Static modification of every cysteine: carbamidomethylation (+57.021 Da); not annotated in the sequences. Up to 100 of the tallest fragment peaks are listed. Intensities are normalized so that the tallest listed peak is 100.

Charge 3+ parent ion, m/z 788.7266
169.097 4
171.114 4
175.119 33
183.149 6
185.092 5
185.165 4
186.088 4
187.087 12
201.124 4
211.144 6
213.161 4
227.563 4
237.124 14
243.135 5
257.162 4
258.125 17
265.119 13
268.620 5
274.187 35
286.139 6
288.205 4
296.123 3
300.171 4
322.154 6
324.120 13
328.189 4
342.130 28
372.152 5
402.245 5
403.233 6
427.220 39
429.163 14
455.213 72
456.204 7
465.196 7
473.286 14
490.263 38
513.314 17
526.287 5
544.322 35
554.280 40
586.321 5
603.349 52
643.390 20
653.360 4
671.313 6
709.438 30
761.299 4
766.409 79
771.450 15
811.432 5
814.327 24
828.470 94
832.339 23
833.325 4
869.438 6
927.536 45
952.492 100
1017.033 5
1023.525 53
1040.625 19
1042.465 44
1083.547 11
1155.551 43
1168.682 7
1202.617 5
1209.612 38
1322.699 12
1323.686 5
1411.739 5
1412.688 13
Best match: APDTDSTGSPIIWAWYLSEVR (prob. 90%)
Modifications: none
Backbone bonds with an ion: 12 of 20
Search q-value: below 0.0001
From protein: inorganic diphosphatase (Pden_3659, A1B882)
Interpreted peaks: y7 = 952.492, y6 = 766.409, y8 = 1023.525, y5 = 603.349, b11 = 1042.465, b12 = 1155.551, y9 = 1209.612, y4 = 490.263, y2 = 274.187, y1 = 175.119, b9-H2O = 814.327, b9 = 832.339, int WA = 258.125, int PDTD = 429.163, y4-NH3(2+) = 237.124, b14 = 1412.688, y10 = 1322.699, int PI-CO = 183.149, int PI = 211.144, y3 = 403.233, y5-NH3 = 586.321, int SP = 185.092, int IW = 300.171, y2-NH3 = 257.162, int LS = 201.124, b2 = 169.097

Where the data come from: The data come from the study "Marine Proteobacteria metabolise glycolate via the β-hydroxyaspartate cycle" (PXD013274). Derived from Paracoccus denitrificans PD1222. Recorded for this sample: strain: PD1222; material: cells; time: mid-exponential phase; extract: SDS lysate, tryptic peptides (SP3). For digestion, trypsin was used. Spectrometer: Q Exactive.